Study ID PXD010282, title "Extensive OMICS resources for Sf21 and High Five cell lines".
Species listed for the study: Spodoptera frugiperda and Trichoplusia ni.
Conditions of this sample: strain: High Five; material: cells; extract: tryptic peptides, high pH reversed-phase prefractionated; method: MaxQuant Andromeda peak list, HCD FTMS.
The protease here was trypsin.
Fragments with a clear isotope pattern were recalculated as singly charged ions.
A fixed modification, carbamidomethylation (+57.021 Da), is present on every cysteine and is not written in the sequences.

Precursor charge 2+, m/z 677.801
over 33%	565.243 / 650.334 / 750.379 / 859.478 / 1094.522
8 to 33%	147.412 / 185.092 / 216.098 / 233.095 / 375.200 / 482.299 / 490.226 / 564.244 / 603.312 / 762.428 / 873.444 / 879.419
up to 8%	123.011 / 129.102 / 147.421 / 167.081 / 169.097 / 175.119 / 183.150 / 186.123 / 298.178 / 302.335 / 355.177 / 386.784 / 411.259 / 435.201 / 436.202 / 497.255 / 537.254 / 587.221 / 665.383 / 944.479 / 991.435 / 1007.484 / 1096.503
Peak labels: y1 (175.12), y3 (375.20), y4 (490.23), y5 (603.31), y6 (750.38), y7 (879.42), y8 (1007.48), y9 (1094.52), b5-H2O (587.22), a2 (233.10)
Sequence: EMSQEFLDAER, 99%
PTMs: none; Formula: C56H87N15O22S; Theoretical neutral mass: 1353.5871 Da; Backbone bonds with an ion: 8 of 10; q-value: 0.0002; Measured neutral mass: 1353.587 Da